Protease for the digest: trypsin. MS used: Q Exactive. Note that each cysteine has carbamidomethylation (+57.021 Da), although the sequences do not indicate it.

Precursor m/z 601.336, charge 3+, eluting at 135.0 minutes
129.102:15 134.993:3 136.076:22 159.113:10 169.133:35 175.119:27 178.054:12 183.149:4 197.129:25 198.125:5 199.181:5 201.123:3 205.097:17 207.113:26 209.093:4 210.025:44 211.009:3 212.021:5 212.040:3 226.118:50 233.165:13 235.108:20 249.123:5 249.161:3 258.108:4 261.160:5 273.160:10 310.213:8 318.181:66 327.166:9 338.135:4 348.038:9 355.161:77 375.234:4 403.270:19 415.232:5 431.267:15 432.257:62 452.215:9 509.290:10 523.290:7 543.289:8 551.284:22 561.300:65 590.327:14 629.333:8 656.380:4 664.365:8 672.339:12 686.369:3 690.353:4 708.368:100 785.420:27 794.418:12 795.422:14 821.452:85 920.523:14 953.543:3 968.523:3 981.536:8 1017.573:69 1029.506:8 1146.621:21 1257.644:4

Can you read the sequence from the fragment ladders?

In neutral form, the 3+ precursor at m/z 601.336 has a mass of 1800.986 Da.

From the C-terminus, the y series, with water plus one proton (19.018) as its origin:
y1 175.119: +156.101 = R
y3 375.234: +200.115 = perhaps L/I + S, or T + V (order unknown)
y4 432.257: +57.023 = G
y5 561.300: +129.043 = E
y6 708.368: +147.068 = F
y7 821.452: +113.084 = L/I
y8 920.523: +99.071 = V
y9 1017.573: +97.050 = P
y10 1146.621: +129.048 = E
Delta mass, final y ion to intact peptide (MH+): 655.37 = an unread stretch

Stepping through the b ions from the N-terminus, beginning from a proton (1.007):
b2 205.097: +204.090 = perhaps F + G (order unknown)
b3 318.181: +113.084 = L/I
b4 431.267: +113.086 = L/I
b6 656.380: +225.113 = perhaps P + Q (order unknown)
b7 785.420: +129.040 = E
b9 981.536: +196.116 = perhaps P + V (order unknown)

Partial sequence: <204.090>LL<225.113>EPVLFEG<200.115>R. L = Leu or Ile.

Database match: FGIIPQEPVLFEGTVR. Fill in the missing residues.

204.090: FG, 204.090 by calculation
225.113: PQ, 225.111 by calculation
200.115: TV, 200.116 by calculation
The whole peptide comes to 1800.977 Da, against 1800.986 measured.

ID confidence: 0.99
Explained peaks:
169.13,int(PV-28)
175.12,y1
197.13,int(PV)
198.13,int(PQ-28)
201.12,int(TV)
205.10,b2
226.12,int(PQ)
233.17,int(LF-28)
258.11,int(QE)
261.16,int(LF)
310.21,int(PVL)
318.18,b3
355.16,int(PQE)
375.23,y3
403.27,a4
415.23,y4-17
431.27,b4
432.26,y4
452.22,int(PQEP)
509.29,y9^2+
543.29,y5-18
551.28,int(PQEPV)
561.30,y5
629.33,y11-17^2+
656.38,b6
664.37,int(PQEPVL)
686.37,y12^2+
690.35,y6-18
708.37,y6
785.42,b7
821.45,y7
920.52,y8
953.54,a9
981.54,b9
1017.57,y9
1146.62,y10
1257.64,y11-17